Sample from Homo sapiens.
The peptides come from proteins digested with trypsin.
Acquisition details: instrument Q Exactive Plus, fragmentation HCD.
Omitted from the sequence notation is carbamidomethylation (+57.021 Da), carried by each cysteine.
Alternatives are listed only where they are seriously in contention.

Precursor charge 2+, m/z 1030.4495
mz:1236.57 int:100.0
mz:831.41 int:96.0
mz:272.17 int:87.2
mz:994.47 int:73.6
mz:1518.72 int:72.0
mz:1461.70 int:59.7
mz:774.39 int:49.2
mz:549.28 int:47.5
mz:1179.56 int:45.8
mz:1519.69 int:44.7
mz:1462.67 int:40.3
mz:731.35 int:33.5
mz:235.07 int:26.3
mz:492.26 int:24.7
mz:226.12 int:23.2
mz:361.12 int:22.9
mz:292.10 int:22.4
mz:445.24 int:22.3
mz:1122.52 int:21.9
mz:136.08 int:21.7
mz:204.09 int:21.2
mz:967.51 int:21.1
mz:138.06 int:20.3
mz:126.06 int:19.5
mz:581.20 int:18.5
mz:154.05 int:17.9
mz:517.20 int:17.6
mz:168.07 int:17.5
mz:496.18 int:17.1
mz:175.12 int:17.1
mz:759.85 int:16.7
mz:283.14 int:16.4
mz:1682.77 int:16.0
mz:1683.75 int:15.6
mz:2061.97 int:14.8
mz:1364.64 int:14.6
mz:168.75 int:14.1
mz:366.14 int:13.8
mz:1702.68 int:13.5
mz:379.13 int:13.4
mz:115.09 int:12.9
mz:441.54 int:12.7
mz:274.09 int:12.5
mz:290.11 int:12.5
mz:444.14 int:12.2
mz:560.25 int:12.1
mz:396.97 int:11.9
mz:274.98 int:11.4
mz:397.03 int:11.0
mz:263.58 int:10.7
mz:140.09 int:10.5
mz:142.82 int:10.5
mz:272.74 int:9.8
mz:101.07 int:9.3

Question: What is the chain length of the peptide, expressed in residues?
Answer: The peptide has 20 residues.

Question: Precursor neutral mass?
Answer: First m/z − 1.00728, then × 2: 2058.884 Da.

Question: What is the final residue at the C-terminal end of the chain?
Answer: The residue is arginine (R).

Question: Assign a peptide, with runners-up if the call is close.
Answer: SM(+15.99)GSYGPQGGQYGPQGGYPR
Confidence: almost certain

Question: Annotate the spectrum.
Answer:
- y12, 1236.57
- y8, 831.41
- y2, 272.17
- y9, 994.47
- y15, 1518.72
- y14, 1461.70
- y7, 774.39
- y5, 549.28
- y11, 1179.56
- y14 2+, 731.35
- b2, 235.07
- y4, 492.26
- int PQ, 226.12
- b4-H2O, 361.12
- b3, 292.10
- y10, 1122.52
- Imm-Y, 136.08
- b6-H2O, 581.20
- y1, 175.12
- y15 2+, 759.85
- int GPQ, 283.14
- y13, 1364.64
- b4, 379.13
- b3-H2O, 274.09
- Imm-Q, 101.07

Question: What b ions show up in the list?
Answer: b2, b3 and b4.